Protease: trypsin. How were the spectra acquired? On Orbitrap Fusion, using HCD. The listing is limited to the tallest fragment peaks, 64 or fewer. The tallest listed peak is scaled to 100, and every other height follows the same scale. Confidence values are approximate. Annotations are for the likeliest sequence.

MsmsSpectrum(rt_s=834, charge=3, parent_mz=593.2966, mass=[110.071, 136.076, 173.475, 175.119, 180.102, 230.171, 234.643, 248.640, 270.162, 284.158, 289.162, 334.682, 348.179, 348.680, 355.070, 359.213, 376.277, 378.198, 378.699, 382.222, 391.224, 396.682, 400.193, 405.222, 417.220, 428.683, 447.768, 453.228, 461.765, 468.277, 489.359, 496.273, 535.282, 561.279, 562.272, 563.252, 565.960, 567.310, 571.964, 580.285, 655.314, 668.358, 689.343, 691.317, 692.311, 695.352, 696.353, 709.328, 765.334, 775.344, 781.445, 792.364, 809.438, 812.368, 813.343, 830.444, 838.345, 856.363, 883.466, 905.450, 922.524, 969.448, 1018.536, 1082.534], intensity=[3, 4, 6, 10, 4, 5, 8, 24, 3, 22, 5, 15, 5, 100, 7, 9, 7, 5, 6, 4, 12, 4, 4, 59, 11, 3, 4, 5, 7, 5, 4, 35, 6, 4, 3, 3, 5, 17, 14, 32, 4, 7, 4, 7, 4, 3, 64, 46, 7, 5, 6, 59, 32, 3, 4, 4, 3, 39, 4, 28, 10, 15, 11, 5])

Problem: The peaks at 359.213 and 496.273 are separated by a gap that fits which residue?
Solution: Spacing 137.060 -> histidine (H), residue mass 137.059.

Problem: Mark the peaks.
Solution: b4++ at 348.680 | b4+ at 696.353 | y6-CH4SO+ at 792.364 | b5++ at 405.222 | y5+ at 709.328 | y6+ at 856.363 | b2+ at 496.273 | y4+ at 580.285 | b5+ at 809.438 | y7-CH4SO+ at 905.450 | b2++ at 248.640 | b3++ at 284.158 | b3+ at 567.310 | y7+ at 969.448 | prec-CH4SO+++ at 571.964 | y3+ at 417.220 | y8-CH4SO+ at 1018.536 | y1+ at 175.119 | b6+ at 922.524 | b1+ at 359.213 | a4+ at 668.358 | y5-H2O+ at 691.317 | b6++ at 461.765 | a5+ at 781.445 | b7++ at 535.282 | a2+ at 468.277 | y8+ at 1082.534 | cleaved tag at 230.171 | y2+ at 289.162 | y3-NH3+ at 400.193 | imm(Y) at 136.076 | imm(H) at 110.071 | y4-H2O+ at 562.272 | y6-H2O+ at 838.345 | y6++ at 428.683 | y4-NH3+ at 563.252

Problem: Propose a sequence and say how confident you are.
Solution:
#1 (tmt)-EHAELLM(ox)EYQNR [very strong]

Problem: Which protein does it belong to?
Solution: Ferritin (Fer1, Q8LRU1), residues 128 to 139.